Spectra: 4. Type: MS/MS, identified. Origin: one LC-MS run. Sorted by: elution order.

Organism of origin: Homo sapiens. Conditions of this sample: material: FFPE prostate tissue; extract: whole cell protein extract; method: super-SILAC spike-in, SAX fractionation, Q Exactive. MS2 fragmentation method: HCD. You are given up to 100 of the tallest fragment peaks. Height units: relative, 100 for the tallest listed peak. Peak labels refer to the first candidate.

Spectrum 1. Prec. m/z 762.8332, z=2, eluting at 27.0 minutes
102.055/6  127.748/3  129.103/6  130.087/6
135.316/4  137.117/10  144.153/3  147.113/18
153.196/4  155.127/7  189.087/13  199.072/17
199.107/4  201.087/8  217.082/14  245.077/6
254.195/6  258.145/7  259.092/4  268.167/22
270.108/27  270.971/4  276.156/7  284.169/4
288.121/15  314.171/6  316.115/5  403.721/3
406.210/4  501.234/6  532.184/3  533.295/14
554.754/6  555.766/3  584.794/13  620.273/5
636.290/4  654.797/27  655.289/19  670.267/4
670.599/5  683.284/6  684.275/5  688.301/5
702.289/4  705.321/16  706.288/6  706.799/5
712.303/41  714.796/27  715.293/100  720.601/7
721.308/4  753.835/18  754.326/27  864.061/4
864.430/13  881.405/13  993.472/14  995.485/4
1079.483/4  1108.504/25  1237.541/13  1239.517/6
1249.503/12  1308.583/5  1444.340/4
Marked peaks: 102.055 -> immonium E | 129.103 -> y1-H2O | 130.087 -> y1-NH3 | 147.113 -> y1 | 189.087 -> a2 | 199.072 -> b2-H2O | 201.087 -> internal AE | 217.082 -> b2 | 245.077 -> internal EN(+0.98) | 258.145 -> y2-H2O | 259.092 -> internal EE | 270.108 -> b3-H2O | 276.156 -> y2 | 288.121 -> b3 | 316.115 -> internal AEN(+0.98) | 532.184 -> b5 | 533.295 -> y4 | 554.754 -> y9^2+ | 654.797 -> y11^2+ | 705.321 -> y12^2+ | 753.835 -> precursor-H2O^2+ | 754.326 -> precursor-NH3^2+ | 864.430 -> y7 | 993.472 -> y8 | 1108.504 -> y9 | 1237.541 -> y10 | 1249.503 -> b11 | 1308.583 -> y11
Leading candidate: DTAEN(+0.98)ETTEKEEK (confidence 0.99)

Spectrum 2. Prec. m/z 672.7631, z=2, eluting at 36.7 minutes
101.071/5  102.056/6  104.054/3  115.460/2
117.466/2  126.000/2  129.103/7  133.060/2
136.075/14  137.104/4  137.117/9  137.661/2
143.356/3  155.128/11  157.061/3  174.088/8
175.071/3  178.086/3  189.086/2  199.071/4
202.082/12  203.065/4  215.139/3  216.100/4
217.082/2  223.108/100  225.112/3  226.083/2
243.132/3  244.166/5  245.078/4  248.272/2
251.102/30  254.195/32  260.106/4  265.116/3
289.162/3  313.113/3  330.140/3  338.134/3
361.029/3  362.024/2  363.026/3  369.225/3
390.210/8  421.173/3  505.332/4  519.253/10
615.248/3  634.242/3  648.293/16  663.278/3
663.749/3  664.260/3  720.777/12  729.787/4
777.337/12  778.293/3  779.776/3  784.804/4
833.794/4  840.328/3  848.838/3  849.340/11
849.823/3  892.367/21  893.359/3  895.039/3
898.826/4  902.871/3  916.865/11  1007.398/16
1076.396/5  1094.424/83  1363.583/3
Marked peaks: 102.056 -> immonium E | 136.075 -> immonium Y | 175.071 -> internal SD-CO | 203.065 -> internal SD | 216.100 -> internal TN | 217.082 -> internal DE-CO | 223.108 -> a2 | 245.078 -> internal DE | 251.102 -> b2 | 289.162 -> y2 | 338.134 -> b3 | 390.210 -> y3 | 519.253 -> y4 | 648.293 -> y5 | 777.337 -> y6 | 892.367 -> y7 | 1007.398 -> y8 | 1094.424 -> y9
Leading candidate: SYSDDEEETNR (confidence 0.99)

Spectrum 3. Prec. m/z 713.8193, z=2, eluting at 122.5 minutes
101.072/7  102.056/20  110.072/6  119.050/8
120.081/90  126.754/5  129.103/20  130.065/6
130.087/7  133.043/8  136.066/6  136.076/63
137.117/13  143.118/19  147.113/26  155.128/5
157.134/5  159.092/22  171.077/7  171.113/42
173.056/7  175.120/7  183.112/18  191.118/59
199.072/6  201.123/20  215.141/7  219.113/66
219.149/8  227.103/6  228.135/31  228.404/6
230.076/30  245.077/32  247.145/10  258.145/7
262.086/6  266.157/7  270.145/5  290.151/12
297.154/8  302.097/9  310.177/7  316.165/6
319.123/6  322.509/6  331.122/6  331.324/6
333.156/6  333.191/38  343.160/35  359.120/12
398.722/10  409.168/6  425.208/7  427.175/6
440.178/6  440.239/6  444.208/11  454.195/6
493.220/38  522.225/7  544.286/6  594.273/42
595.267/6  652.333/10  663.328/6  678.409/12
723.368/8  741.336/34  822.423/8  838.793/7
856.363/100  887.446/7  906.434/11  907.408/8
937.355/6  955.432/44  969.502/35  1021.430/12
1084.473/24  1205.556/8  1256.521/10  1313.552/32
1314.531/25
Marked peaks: 102.056 -> immonium E | 120.081 -> immonium F | 129.103 -> y1-H2O | 130.087 -> y1-NH3 | 133.043 -> immonium C(cam) | 143.118 -> a2 | 147.113 -> y1 | 159.092 -> immonium W | 171.113 -> b2 | 173.056 -> internal GD | 228.135 -> b3 | 230.076 -> internal GGD | 245.077 -> internal DE | 262.086 -> internal TC(+57.02) | 302.097 -> internal GDE | 316.165 -> y2-NH3 | 333.191 -> y2 | 343.160 -> b4 | 359.120 -> internal GGDE | 454.195 -> b5-H2O | 493.220 -> y3 | 594.273 -> y4 | 741.336 -> y5 | 856.363 -> y6 | 955.432 -> y7 | 1084.473 -> y8 | 1256.521 -> y10 | 1313.552 -> y11
Leading candidate: LGGDEVDFTC(+57.02)WK (confidence 0.99)

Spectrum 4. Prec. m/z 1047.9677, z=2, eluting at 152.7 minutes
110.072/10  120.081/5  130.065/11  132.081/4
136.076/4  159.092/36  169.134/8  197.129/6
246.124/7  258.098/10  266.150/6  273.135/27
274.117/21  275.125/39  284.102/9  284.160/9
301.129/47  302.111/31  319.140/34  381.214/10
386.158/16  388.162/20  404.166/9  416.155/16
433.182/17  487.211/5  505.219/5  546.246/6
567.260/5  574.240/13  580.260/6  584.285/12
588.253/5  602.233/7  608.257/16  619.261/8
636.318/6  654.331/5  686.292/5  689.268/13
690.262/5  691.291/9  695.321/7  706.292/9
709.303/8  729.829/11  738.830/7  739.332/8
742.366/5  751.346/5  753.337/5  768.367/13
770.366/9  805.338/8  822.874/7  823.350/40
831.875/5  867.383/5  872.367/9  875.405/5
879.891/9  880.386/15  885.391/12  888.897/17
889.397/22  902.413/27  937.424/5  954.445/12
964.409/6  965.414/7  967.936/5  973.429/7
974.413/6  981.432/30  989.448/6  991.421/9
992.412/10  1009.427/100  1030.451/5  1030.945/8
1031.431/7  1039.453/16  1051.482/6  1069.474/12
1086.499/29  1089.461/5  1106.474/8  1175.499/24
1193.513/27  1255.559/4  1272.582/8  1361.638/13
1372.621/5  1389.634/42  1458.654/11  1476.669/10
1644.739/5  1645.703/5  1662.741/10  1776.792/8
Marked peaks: 110.072 -> immonium H | 120.081 -> immonium F | 159.092 -> immonium W | 169.134 -> internal PV-CO | 197.129 -> internal PV | 246.124 -> internal SW-CO | 266.150 -> internal SPV-H2O | 274.117 -> internal SW | 275.125 -> b2 | 284.160 -> internal SPV | 301.129 -> y2-H2O | 302.111 -> y2-NH3 | 319.140 -> y2 | 381.214 -> internal PSPV | 386.158 -> b3-H2O | 388.162 -> internal SWN | 404.166 -> b3 | 416.155 -> y3-NH3 | 433.182 -> y3 | 487.211 -> internal WNW | 505.219 -> b8^2+ | 574.240 -> internal SWNW | 580.260 -> a5 | 584.285 -> internal PVSWN | 588.253 -> b10-H2O^2+ | 602.233 -> y4-NH3 | 608.257 -> b5 | 619.261 -> y4 | 689.268 -> y5-NH3 | 691.291 -> b6-H2O | 695.321 -> b12^2+ | 706.292 -> y5 | 709.303 -> b6 | 729.829 -> b13-H2O^2+ | 738.830 -> b13^2+ | 739.332 -> b13^2+ 13C | 770.366 -> internal PVSWNW | 805.338 -> b7-H2O | 822.874 -> b14-H2O^2+ | 823.350 -> b7 | 831.875 -> b14^2+ | 879.891 -> b15-H2O^2+ | 880.386 -> b15-NH3^2+ | 885.391 -> y7-NH3 | 888.897 -> b15^2+ | 889.397 -> b15^2+ 13C | 902.413 -> y7 | 973.429 -> b16-NH3^2+ | 981.432 -> a8 | 989.448 -> y8 | 991.421 -> b8-H2O | 1009.427 -> b8 | 1039.453 -> precursor-NH3^2+ | 1069.474 -> y9-NH3 | 1086.499 -> y9 | 1089.461 -> b9-NH3 | 1106.474 -> b9 | 1175.499 -> b10-H2O | 1193.513 -> b10 | 1255.559 -> y10-NH3 | 1272.582 -> y10 | 1361.638 -> a12 | 1389.634 -> b12 | 1458.654 -> b13-H2O | 1476.669 -> b13 | 1644.739 -> b14-H2O | 1645.703 -> b14-NH3 | 1662.741 -> b14 | 1776.792 -> b15
Leading candidate: HHEGFTNWPSPVSWNWN (confidence 0.99)